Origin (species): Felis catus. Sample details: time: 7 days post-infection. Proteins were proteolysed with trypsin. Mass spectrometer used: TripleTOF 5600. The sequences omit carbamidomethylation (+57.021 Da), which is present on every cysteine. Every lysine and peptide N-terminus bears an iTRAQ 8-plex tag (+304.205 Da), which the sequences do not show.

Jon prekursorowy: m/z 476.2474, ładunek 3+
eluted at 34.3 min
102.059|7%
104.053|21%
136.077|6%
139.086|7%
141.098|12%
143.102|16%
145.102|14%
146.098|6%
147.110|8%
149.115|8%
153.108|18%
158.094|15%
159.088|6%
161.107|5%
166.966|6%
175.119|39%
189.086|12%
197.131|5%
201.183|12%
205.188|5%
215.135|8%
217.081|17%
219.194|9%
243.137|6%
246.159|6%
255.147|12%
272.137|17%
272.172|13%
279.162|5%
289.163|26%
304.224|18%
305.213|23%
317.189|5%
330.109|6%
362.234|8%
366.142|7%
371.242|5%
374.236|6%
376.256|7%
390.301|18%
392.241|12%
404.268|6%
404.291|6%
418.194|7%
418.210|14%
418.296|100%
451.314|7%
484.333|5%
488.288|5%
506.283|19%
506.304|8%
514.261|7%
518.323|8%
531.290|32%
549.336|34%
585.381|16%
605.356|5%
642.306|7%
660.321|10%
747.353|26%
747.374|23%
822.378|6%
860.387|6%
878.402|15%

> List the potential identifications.
LMMSELENR (prob. 99%)

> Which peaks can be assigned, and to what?
immonium M	104.053
y1-NH3	158.094
y1	175.119
int(SE-CO)	189.086
int(SE)	217.081
y2-NH3	272.137
y2	289.163
intact tag	305.213
a1	390.301
y3	418.210
b1	418.296
y4-NH3	514.261
y4	531.290
b2	549.336
y5	660.321
y6	747.353
y7-H2O	860.387
y7	878.402

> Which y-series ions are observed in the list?
y1, y2, y3, y4, y5, y6 and y7.

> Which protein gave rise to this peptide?
Adenylate kinase 4, mitochondrial (AK4, A0ABI7YM48), residues 72 to 80.

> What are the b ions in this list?
b1 and b2.